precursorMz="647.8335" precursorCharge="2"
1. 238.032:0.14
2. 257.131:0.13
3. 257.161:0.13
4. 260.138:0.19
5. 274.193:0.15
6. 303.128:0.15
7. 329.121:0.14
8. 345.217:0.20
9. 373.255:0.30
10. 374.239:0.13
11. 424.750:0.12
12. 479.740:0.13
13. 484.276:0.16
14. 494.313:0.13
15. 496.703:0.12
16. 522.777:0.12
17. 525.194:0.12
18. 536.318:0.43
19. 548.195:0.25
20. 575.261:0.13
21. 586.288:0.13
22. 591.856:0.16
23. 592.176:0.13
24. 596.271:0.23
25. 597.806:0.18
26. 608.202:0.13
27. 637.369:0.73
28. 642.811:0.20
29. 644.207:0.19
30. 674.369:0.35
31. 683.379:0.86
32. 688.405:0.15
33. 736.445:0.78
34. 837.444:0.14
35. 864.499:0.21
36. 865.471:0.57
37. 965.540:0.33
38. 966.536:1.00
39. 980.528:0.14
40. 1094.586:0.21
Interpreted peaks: 373.255: y3 | 536.318: y4 | 637.369: y5 | 736.445: y6 | 864.499: y7 | 965.540: y8 | 1094.586: y9 | 257.161: y2-17
Likeliest peptide: EAETQVTYVVR (very high)
Mods: none
Chemical formula: C56H91N15O20
Calculated mass: 1293.6565 Da
Error: -3.1 ppm
Intensity explained: 31%
Bond coverage: 7 of 10
Protein: A disintegrin and metallopeptidase domain 3 (Adam3, F8VQ03)
Location: 43-53
Neutral mass: 1293.652 Da
Stretches of unproven order: E1-A2, V9-R11

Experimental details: The biological material was derived from Mus musculus. Recorded for this sample: material: sperm from caudal epididymis; time: 8 weeks old; multiplexed genotypes: Tmem232 knockout and wild type. The sample was digested using trypsin. Note that the instrument was timsTOF Pro. Fragment m/z values are singly charged equivalents where a charge could be assigned, and as recorded otherwise.